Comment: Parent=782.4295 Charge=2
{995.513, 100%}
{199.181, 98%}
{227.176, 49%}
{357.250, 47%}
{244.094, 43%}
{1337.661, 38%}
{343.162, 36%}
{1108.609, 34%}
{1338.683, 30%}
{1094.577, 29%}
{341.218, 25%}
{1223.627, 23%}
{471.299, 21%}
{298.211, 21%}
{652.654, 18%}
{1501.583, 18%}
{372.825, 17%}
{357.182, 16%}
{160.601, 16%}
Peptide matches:
1. ILNEVTEFFNPLK (prob. 99%)
Modifications: none
Chemical formula: C74H114N16O21
Calculated monoisotopic mass: 1562.8344 Da
Mass error: +6.4 ppm
Precursor neutral mass: 1562.844 Da
Residues whose order the peaks leave open: T6-F9, P11-K13
Peak annotations:
- 199.181: a2
- 227.176: b2
- 244.094: internal-NE
- 341.218: b3
- 343.162: internal-NEV
- 357.250: y3
- 471.299: y4
- 995.513: y8
- 1094.577: y9
- 1223.627: y10
- 1337.661: y11

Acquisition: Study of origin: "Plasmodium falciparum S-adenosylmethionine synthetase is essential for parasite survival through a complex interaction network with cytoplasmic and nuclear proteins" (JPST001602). Sample conditions: organism: Plasmodium falciparum; strain: NF54; extract: streptavidin pull-down of biotinylated proteins; method: nanoLC-MS/MS Orbitrap Exploris 480 DDA positive mode. The proteins were cleaved with trypsin. Fragmented by HCD.